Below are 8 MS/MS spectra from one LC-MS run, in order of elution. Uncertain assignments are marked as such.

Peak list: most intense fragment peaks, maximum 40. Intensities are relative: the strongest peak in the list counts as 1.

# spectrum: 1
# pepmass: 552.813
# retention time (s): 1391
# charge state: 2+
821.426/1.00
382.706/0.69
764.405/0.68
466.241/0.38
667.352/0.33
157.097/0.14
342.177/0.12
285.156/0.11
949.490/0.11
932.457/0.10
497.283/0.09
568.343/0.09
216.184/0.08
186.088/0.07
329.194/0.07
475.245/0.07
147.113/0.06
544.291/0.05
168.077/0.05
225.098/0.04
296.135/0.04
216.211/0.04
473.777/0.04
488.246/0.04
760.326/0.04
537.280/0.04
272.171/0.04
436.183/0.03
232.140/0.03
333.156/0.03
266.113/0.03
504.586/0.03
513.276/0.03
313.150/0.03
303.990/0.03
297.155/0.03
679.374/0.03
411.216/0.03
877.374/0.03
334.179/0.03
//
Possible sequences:
1. GTHLQPGPAVK: good, 90%
Explained intensity: 6%
Ions assigned: 147.113 = y1 +K, 568.343 = y6, 473.777 = y9 2+ +HLQ, 296.135 = b3 +GTH, 537.280 = b5 +LQ, 679.374 = y7-NH3

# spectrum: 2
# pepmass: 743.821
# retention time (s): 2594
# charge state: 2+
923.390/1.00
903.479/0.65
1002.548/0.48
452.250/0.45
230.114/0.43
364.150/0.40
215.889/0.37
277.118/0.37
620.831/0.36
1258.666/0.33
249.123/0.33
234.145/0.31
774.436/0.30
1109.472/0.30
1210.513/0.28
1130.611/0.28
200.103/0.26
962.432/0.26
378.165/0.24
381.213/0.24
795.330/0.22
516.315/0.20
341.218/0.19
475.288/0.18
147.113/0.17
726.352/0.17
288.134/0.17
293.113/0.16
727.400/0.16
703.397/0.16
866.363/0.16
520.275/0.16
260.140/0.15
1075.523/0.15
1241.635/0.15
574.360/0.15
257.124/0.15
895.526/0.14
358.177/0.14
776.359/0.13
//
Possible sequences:
1. FETWGAC[Carbamidomethyl]DGGTGTK: firm, 99%
Explained intensity: 30%
Ions assigned: 147.113 = y1 +K, 520.275 = y6, 795.330 = y8 +C[Carbamidomethyl]D, 866.363 = y9 +A, 923.390 = y10 +G, 1109.472 = y11 +W, 1210.513 = y12 +T, 277.118 = b2 +FE, 378.165 = b3 +T, 249.123 = a2
Probably co-isolated: TQQQVEAEVTNIK (2+), giving 230.114 = b2, 475.288 = y4, 574.360 = y5, 703.397 = y6, 774.436 = y7, 903.479 = y8, 1002.548 = y9, 1130.611 = y10, 1258.666 = y11

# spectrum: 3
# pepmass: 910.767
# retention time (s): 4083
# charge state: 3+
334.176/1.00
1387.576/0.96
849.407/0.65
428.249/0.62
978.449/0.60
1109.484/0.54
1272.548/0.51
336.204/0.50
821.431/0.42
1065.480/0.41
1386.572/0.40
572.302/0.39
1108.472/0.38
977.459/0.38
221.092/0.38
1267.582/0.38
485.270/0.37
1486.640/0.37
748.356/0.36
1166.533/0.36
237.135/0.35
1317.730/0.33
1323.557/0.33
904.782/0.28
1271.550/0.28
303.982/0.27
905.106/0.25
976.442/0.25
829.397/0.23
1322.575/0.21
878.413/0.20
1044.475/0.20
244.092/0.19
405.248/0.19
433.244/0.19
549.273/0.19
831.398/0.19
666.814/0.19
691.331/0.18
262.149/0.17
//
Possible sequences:
1. VHVPSGPFPDTESLTTSETGNSDISR: good, 90%
Explained intensity: 34%
Ions assigned: 262.149 = y2 +SR, 691.331 = y6, 748.356 = y7 +G, 849.407 = y8 +T, 978.449 = y9 +E, 1065.480 = y10 +S, 1166.533 = y11 +T, 1267.582 = y12 +T, 237.135 = b2 +VH, 336.204 = b3 +V, 821.431 = b8, 831.398 = y8-H2O, 666.814 = b13-H2O 2+, 905.106 = precursor-NH3 3+

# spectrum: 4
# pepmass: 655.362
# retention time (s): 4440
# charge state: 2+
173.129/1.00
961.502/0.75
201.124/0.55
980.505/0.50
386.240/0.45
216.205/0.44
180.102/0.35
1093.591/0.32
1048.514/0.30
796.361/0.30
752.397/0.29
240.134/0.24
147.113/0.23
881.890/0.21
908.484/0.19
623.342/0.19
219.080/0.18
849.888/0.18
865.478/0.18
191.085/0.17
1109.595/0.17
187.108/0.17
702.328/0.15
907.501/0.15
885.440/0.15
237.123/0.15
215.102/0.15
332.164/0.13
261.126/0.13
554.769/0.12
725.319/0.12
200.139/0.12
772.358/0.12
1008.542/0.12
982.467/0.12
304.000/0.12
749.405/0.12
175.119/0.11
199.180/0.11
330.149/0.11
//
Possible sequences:
1. TVTTGGFFIPAAK: good, 90%
Explained intensity: 31%
Ions assigned: 147.113 = y1 +K, 386.240 = y4 +PAA, 907.501 = y9, 1008.542 = y10 +T, 1109.595 = y11 +T, 201.124 = b2 +TV, 200.139 = y2-H2O, 173.129 = a2, 240.134 = internal-PAA
Probably co-isolated: M[Oxidation]ALDIEIATYR (2+), giving 175.119 = y1, 219.080 = b2, 332.164 = b3, 752.397 = y6, 865.478 = y7, 980.505 = y8, 1093.591 = y9

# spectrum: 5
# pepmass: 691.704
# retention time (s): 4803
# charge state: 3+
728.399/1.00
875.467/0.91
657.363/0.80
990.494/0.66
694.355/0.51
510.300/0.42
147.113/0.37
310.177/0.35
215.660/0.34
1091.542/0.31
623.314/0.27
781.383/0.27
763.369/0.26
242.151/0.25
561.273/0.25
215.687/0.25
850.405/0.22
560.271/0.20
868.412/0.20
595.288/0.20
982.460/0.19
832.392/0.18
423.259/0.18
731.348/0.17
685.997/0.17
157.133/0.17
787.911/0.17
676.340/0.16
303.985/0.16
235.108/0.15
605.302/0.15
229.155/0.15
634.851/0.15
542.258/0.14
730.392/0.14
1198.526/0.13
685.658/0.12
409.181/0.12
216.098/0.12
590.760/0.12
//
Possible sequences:
1. GALLGSPDVDGEGLALVQPHK: tentative, 60%
2. something unlisted: tentative, 40%
Ions assigned: 147.113 = y1 +K, 787.911 = y15 2+, 242.151 = b3 +GAL, 730.392 = y14-H2O 2+
Probably co-isolated: VDGHTLASSNTDFAFSLYK (3+), giving 310.177 = y2, 409.181 = b4, 423.259 = y3, 623.314 = b6, 657.363 = y5, 694.355 = b7, 728.399 = y6, 781.383 = b8, 868.412 = b9, 875.467 = y7, 982.460 = b10, 990.494 = y8, 1091.542 = y9, 1198.526 = b12

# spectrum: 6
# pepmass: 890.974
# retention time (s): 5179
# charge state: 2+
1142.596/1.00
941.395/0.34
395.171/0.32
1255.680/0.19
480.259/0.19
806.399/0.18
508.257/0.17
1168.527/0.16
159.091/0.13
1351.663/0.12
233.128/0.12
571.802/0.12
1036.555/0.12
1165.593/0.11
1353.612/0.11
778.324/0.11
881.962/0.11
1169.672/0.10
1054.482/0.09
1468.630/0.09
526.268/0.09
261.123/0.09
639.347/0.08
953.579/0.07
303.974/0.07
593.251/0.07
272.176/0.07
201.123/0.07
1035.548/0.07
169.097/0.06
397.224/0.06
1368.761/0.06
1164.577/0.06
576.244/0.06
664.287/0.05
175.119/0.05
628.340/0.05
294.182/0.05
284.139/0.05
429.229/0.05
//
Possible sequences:
1. EPWLLPSQYHEIIR: good, 90%
Explained intensity: 48%
Ions assigned: 175.119 = y1 +R, 1142.596 = y9, 571.802 = y9 2+, 1255.680 = y10 +L, 628.340 = y10 2+, 1368.761 = y11 +L, 526.268 = b4, 639.347 = b5 +L, 395.171 = b3-H2O, 508.257 = b4-H2O, 881.962 = precursor-H2O 2+, 284.139 = internal-PW, 397.224 = internal-PWL, 159.091 = W immonium

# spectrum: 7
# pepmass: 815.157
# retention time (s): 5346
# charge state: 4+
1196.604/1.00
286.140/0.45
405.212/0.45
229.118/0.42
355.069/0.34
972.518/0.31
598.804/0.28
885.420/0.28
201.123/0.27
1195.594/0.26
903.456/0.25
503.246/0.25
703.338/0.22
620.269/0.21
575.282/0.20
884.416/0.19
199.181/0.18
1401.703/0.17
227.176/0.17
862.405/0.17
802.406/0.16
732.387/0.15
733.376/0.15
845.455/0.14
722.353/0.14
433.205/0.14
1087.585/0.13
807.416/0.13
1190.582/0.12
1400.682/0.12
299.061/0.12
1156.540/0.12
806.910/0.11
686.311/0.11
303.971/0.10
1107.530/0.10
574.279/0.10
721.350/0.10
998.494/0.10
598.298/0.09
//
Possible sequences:
1. LLIEM[Oxidation]EDWKGDKVTALYEGFTVQNEANK: tentative, 60%
2. something unlisted: tentative, 40%
Ions assigned: 575.282 = y5, 703.338 = y6 +Q, 802.406 = y7 +V, 903.456 = y8 +T, 227.176 = b2 +LL, 686.311 = y6-NH3, 199.181 = a2

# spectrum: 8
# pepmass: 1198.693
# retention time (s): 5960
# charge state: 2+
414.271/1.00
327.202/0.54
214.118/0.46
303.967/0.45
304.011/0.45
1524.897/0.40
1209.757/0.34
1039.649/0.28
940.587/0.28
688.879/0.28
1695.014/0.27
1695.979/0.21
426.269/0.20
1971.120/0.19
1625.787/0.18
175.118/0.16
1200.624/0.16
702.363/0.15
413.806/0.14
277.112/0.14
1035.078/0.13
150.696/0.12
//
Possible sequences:
1. VNLVFEGIDTVAVVLLNSVPIGK: good, 90%
Explained intensity: 61%
Ions assigned: 414.271 = y4, 940.587 = y9, 1039.649 = y10 +V, 1209.757 = y12 +AV, 1524.897 = y15 +DTV, 1695.014 = y17 +GI, 1971.120 = y19 +FE, 214.118 = b2 +VN, 327.202 = b3 +L, 426.269 = b4 +V

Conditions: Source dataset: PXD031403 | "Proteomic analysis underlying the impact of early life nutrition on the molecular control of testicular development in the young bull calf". The sample was obtained from Bos taurus. Experimental condition: material: testes parenchyma. Peptides were produced with trypsin as the protease. Instrument used: Q Exactive. Fragmentation used: HCD.